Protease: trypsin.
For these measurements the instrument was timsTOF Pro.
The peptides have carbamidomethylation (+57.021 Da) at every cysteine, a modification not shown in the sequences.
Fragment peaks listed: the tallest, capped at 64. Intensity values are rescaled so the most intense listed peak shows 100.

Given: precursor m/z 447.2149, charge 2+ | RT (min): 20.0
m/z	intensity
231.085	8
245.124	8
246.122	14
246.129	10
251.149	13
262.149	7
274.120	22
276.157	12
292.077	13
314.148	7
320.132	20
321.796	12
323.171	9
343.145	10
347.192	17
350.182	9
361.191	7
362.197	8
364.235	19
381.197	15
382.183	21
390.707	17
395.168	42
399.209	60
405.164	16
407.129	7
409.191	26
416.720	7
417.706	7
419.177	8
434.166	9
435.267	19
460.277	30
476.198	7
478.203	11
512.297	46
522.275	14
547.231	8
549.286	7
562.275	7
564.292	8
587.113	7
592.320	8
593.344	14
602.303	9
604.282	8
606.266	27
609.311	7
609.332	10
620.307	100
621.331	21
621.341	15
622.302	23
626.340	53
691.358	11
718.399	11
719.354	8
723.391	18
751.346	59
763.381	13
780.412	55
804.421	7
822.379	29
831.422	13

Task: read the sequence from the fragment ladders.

Taking the precursor at m/z 447.2149 with its charge of 2+, we get a neutral mass of 892.415 Da.

y-ion series, C-terminus onward, starting at 19.018 (water plus a proton):
y2 276.157: +257.139 = a gap that may be E + K, or R + T (this step gives no order)
y3 347.192: +71.035 = A
y4 460.277: +113.085 = L/I
y5 620.307: +160.030 = C(+57.02)
y6 751.346: +131.039 = M
y7 822.379: +71.033 = A
Spacing between the final y ion and MH+: 71.04 = A

Stepping through the b ions from the N-terminus, beginning from a proton (1.007):
b? 274.120: +273.113 = a gap that may be C(+57.02) + L/I, or S + W (this step gives no order)
b? 547.231: +273.111 = a gap that may be C(+57.02) + L/I, or S + W (this step gives no order)
From: last b ion; to: whole peptide (MH+ - H2O); difference: 328.18 = a gap (residues unknown)

Combined: AAMCLA[gap 257.139]. These steps give only the mass of each gap. L = Leu or Ile.

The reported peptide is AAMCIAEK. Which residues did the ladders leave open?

Gap 257.139 -> EK (257.138)
The whole peptide comes to 892.415 Da, against 892.415 measured.

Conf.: 0.99
Fragment annotation: a3 = 246.13, b3 = 274.12, y2 = 276.16, y3 = 347.19, internal MCI = 405.16, y4 = 460.28, internal AMCI = 476.20, b5 = 547.23, y5-H2O = 602.30, y5 = 620.31, y6 = 751.35, y7 = 822.38